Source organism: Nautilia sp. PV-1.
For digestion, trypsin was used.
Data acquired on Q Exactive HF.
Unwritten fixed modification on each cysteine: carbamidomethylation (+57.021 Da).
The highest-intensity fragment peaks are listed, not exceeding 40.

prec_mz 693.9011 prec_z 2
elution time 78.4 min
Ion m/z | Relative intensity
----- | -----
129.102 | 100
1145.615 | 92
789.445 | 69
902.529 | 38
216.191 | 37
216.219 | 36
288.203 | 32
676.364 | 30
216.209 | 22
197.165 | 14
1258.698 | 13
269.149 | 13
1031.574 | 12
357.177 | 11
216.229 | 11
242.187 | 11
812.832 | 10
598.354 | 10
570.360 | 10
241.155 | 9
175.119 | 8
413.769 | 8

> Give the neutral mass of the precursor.
The expression (m/z − 1.00728) × 2 evaluates to 1385.788 Da.

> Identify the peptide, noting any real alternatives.
KINELLTTGEIR - 99%

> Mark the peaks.
y1 175.119, y2 288.203, y6 676.364, y7 789.445, y8 902.529, y9 1031.574, y10 1145.615, y11 1258.698, b2 242.187, b5 598.354, a5 570.360, int INE 357.177